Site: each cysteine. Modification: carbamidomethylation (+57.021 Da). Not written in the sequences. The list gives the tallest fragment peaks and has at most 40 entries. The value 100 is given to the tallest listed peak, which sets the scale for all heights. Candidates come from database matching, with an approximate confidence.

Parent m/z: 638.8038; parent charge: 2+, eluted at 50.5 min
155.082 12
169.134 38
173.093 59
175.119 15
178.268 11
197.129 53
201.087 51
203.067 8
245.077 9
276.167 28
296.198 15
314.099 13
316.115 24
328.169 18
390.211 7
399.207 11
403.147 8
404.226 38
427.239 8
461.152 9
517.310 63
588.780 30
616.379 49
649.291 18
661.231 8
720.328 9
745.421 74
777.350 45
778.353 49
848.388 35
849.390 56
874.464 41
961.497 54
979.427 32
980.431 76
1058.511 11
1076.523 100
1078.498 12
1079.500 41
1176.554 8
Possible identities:
1) AEDSEEVIQTR	99%
Modified residues: none
Calculated mass: 1275.5943 Da
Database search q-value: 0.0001
From protein: Guanylate kinase (gmk, Q2KA85)
Fragment annotation: 1076.523 is y9+; 745.421 is y6+; 517.310 is y4+; 173.093 is a2+; 961.497 is y8+; 201.087 is b2+; 616.379 is y5+; 874.464 is y7+; 404.226 is y3+; 276.167 is y2+; 316.115 is b3+; 175.119 is y1+; 1058.511 is y9-H2O+; 245.077 is internal-ED; 461.152 is internal-EDSE; 403.147 is b4+; 661.231 is b6+; 203.067 is internal-DS

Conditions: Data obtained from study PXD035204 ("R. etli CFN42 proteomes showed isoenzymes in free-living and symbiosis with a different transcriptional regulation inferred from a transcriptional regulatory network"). The sample was prepared from Rhizobium etli CFN 42. Experimental condition: strain: CFN42; material: free-living cells; setting: free-living culture; time: 6 h growth; medium: minimal medium with ammonium chloride and succinate. Digestion was done with trypsin. Mass spectrometer LTQ, fragmentation HCD.